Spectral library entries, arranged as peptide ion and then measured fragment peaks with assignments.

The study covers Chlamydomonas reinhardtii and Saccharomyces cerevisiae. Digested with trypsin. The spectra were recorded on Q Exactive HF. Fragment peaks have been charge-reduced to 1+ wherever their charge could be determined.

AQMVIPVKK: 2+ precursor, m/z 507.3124
72.081	41 = immonium V;
74.061	8;
84.045	12 = immonium Q-NH3;
84.081	38 = immonium K-NH3;
85.011	17;
86.097	74 = immonium L/I;
87.056	5;
87.080	3;
89.071	40;
92.017	16;
100.076	4;
101.071	9 = immonium Q;
101.107	3 = immonium K;
102.055	10;
103.022	18;
103.039	31;
104.053	4 = immonium M;
108.012	3;
110.071	5;
112.087	7;
115.087	5;
117.055	8;
118.998	6;
120.081	31;
121.032	6;
128.082	4;
128.107	6;
129.055	9;
129.066	4;
129.102	94 = y1-H2O;
130.086	22 = y1-NH3;
134.993	9;
136.076	28;
143.071	5;
143.082	3;
145.097	4;
147.065	4;
147.077	3;
147.113	37 = y1;
152.071	6;
155.070	3;
155.082	7;
155.117	6;
157.134	32;
158.093	5;
160.042	7;
165.103	5;
166.050	8;
169.133	7;
171.114	7;
171.149	9;
172.108	9 = a2;
173.129	20;
175.119	32;
176.020	11;
178.053	40;
183.077	49 = b2-NH3;
183.113	4;
185.129	10;
185.165	4;
192.015	3;
194.031	7;
197.129	13;
199.181	5;
200.103	100 = b2;
201.124	15;
203.121	8;
207.115	6;
210.025	56;
212.041	30;
212.102	5;
212.140	4;
216.099	7;
225.368	3;
230.113	3;
230.150	9;
231.119	8;
240.135	3;
244.166	8;
259.107	4;
274.140	5;
275.208	21 = y2;
276.135	5;
325.224	30 = internal PVK;
331.144	19 = b3;
377.204	8;
384.187	7;
401.213	6;
430.214	6 = b4;
430.732	4;
471.329	79 = y4;
584.413	21 = y5;
617.340	6;
683.481	18 = y6;
730.446	6;
803.436	7;
813.451	7;
814.522	38 = y7;
924.562	12;
951.519	27
Probability correct: 0.99

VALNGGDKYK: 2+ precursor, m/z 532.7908
74.061	5;
84.045	6;
84.081	36 = immonium K-NH3;
86.061	5;
86.097	89 = immonium L/I;
87.056	10 = immonium N;
99.092	4;
100.076	6;
101.071	5;
102.055	6;
102.092	11;
103.039	26;
110.072	13;
112.088	4;
113.071	5;
115.087	4;
116.071	5;
120.081	12;
122.081	9;
128.071	5;
128.081	4;
129.055	7;
129.066	7;
129.102	77 = y1-H2O;
130.086	17 = y1-NH3;
134.993	4;
136.076	17 = immonium Y;
141.066	6;
141.103	4;
143.082	5;
143.118	100 = a2;
145.097	4;
147.077	4;
147.113	36 = y1;
152.071	4;
155.082	6;
157.097	5;
157.134	16 = internal AL-CO;
171.113	90 = b2;
173.093	4;
173.128	6;
175.087	8;
175.119	28;
178.054	4;
183.113	9;
185.094	5;
185.128	11 = internal AL;
185.165	6;
186.124	4;
188.102	5;
189.087	4;
197.128	5;
200.105	4;
200.140	5 = internal LN-CO;
201.087	20;
201.124	8;
204.135	7;
215.139	4;
216.098	10;
223.494	8;
226.118	4;
228.135	9 = internal LN;
233.165	4;
234.145	7;
239.177	4;
240.134	4;
244.129	5 = internal DK;
244.166	4;
272.121	7;
272.175	5;
299.173	18 = internal ALN;
301.187	22;
310.176	7 = y2;
315.167	4;
345.177	6;
349.186	4;
362.204	6;
363.189	4;
391.195	9 = y7^2+;
414.233	7;
438.273	10 = y3;
468.208	4;
488.323	15;
511.289	5;
515.273	8;
521.233	5;
589.369	4;
592.273	4;
610.315	6 = y5;
622.354	4;
635.277	4;
667.341	37 = y6;
671.282	14;
764.360	15 = y7-NH3;
775.415	7;
781.383	54 = y7;
877.443	8 = y8-NH3;
894.470	52 = y8;
965.506	25 = y9;
1063.558	42
Probability correct: 0.99

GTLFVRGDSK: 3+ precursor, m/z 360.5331
82.058	1;
84.081	17 = immonium K-NH3;
85.011	3;
86.060	7;
86.097	31 = immonium L/I;
87.045	15;
89.060	2;
96.045	3;
101.107	2 = immonium K;
103.022	3;
103.039	6;
106.087	9;
113.071	9;
120.081	46 = immonium F;
122.083	1;
123.117	19;
129.054	3;
129.102	18 = y1-H2O;
130.087	7 = y1-NH3;
130.633	1;
131.070	8;
131.081	16 = a2;
133.050	2;
134.993	3;
141.066	4 = b2-H2O;
146.118	100;
147.111	7 = y1;
147.124	2;
158.091	1;
159.077	9 = b2;
159.113	7;
169.134	3;
172.133	4;
175.097	4;
175.119	5;
176.107	9;
177.092	1;
187.144	12;
189.057	1;
197.129	1;
198.124	2;
199.109	2;
215.139	1;
216.135	6 = y2-H2O;
219.123	6;
219.148	3;
221.128	3;
225.063	4;
226.156	5;
228.196	4;
233.166	7;
234.145	37 = y2;
246.156	24;
255.159	4;
261.159	2;
307.175	1;
331.182	2 = y6^2+;
342.159	1;
396.208	1 = y7-NH3^2+;
416.718	4;
428.225	4 = internal VRGD;
461.257	1 = y8^2+;
467.243	5 = b9^2+;
532.347	1;
533.273	2;
567.755	1;
575.293	21;
587.279	3;
616.398	2;
644.333	2 = y6-NH3;
661.362	6 = y6;
662.331	3;
678.156	1;
680.335	4;
688.379	21;
702.322	2;
808.431	11 = y7;
841.922	1;
889.801	1
Probability correct: 0.98